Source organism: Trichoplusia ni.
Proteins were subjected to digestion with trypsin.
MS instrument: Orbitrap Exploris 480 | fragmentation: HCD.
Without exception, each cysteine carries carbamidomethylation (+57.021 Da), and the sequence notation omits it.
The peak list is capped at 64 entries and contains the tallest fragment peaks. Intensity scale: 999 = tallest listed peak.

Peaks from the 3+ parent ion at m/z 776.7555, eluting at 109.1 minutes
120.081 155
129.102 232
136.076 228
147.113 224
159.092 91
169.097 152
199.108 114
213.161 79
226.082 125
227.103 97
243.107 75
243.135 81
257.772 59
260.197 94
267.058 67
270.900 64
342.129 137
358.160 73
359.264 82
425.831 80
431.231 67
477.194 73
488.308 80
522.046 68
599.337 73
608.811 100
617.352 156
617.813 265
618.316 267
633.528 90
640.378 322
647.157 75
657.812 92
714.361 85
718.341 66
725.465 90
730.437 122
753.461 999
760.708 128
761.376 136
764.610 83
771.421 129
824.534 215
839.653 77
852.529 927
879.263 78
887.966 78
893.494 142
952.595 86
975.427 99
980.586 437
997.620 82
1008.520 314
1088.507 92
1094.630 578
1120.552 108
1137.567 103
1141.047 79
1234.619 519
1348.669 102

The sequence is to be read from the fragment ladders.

In neutral form, the 3+ precursor at m/z 776.7555 has a mass of 2327.245 Da.

The y series is read from the C-terminus and starts from water plus a proton (19.018):
y1 147.113: +128.095 = K
y2 260.197: +113.084 = L/I
y3 359.264: +99.067 = V
y4 488.308: +129.044 = E
y5 617.352: +129.044 = E
y6 730.437: +113.085 = L/I
y7 893.494: +163.057 = Y
y8 1008.520: +115.026 = D
y9 1137.567: +129.047 = E
y10 1234.619: +97.052 = P
y11 1348.669: +114.050 = N
From the last y ion to the intact peptide (MH+): 979.58 = an unread stretch

b-ion series, N-terminus onward, starting at 1.007 (a proton):
b? 640.378: +639.371 = an unread stretch
b? 753.461: +113.083 = L/I
b? 852.529: +99.068 = V
b? 980.586: +128.057 = Q
b? 1094.630: +114.044 = N

From these steps alone: (639.371 Da)LVQNPEDYLEEVLK. Leu and Ile weigh the same, so both are written L.

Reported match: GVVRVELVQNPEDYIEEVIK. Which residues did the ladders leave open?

Gap 639.371 -> GVVRVE (639.370)
The whole peptide comes to 2327.237 Da, against 2327.245 measured.

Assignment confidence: confident, 99%
Peaks accounted for:
* 753.461 = b7
* 852.529 = b8
* 1094.630 = b10
* 1234.619 = y10
* 980.586 = b9
* 640.378 = b6
* 1008.520 = y8
* 618.316 = y10^2 13C
* 617.813 = y10^2
* 129.102 = a2
* 136.076 = Imm-Y
* 147.113 = y1
* 824.534 = a8
* 617.352 = y5
* 893.494 = y7
* 342.129 = internal PED
* 730.437 = y6
* 199.108 = internal PE-CO
* 1120.552 = y9-NH3
* 1137.567 = y9
* 1348.669 = y11
* 608.811 = y10-H2O^2
* 227.103 = internal PE
* 260.197 = y2
* 725.465 = a7
* 952.595 = a9
* 359.264 = y3
* 243.135 = internal EL
* 488.308 = y4
* 213.161 = internal LV
* 243.107 = internal QN
* 599.337 = y5-H2O
* 358.160 = internal EEV